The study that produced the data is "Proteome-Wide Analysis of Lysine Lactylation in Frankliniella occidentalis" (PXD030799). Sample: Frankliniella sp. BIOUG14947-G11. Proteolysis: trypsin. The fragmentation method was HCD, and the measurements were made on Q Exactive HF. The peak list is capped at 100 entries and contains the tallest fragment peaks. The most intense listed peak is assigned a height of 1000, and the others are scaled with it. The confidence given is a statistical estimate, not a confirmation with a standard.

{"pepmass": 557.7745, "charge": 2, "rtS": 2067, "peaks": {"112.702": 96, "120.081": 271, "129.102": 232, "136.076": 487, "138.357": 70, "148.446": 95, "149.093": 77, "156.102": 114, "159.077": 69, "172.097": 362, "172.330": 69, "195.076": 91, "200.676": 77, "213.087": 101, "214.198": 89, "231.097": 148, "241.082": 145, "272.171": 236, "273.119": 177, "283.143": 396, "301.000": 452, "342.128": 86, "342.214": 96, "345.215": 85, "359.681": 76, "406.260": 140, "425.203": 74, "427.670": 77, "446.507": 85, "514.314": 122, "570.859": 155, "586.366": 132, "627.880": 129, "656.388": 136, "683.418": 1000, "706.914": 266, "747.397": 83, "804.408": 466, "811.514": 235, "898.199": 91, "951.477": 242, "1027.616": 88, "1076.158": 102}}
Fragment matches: 747.40 y6, 804.41 y7 +G, 951.48 y8 +F, 129.10 y1-H2O, 283.14 a2, 120.08 immonium F, 136.08 immonium Y
Peptide: YFGK(lac)DAVDK 0.35
Neutral mass: 1113.534 Da